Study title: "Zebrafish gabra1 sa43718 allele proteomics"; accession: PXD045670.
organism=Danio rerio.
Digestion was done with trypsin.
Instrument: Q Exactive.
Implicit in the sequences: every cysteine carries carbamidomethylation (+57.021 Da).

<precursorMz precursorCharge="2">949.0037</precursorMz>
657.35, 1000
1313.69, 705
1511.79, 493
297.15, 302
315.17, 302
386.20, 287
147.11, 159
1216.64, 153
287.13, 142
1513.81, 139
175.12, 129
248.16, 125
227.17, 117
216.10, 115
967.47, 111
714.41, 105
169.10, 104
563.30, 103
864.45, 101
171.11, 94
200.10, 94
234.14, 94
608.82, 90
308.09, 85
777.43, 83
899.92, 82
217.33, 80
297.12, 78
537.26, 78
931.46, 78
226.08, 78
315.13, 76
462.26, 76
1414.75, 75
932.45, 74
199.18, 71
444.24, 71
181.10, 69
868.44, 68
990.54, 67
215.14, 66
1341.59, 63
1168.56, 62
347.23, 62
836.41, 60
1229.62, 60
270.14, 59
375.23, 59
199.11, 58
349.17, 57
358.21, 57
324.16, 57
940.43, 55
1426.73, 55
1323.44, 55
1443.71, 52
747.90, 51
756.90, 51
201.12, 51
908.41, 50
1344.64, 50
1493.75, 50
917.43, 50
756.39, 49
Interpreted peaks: y1 147.11, y2 248.16, y3 347.23, y4 462.26, y5 563.30, y7 777.43, y9 990.54, y11 1216.64, y11^2 608.82, y12 1313.69, y12^2 657.35, y13 1414.75, y14 1511.79, y14^2 756.39, b3 315.17, b4 386.20, y4-18 444.24, b2-18 169.10, b3-18 297.15, a4 358.21, int. PT-28 171.11, int. PT-18 181.10, int. PT 199.11, int. QA 200.10, int. VT 201.12, int. TI 215.14, int. SQ 216.10, int. APT 270.14, int. SQA 287.13, int. PPE 324.16, int. PPENV 537.26
Peptide matches: {"VSQAPTPPENVTITDVTK": 0.99}
PTMs: none
Theoretical neutral mass: 1895.9840 Da
Precursor error: +4.6 ppm
Bond coverage: 12 of 17
From protein: Titin isoform X1 (ttn.1, A0AC58GHJ4)
Location: 15284-15301
Residues whose order the peaks leave open: V1-Q3, P8-E9, N10-V11, T12-I13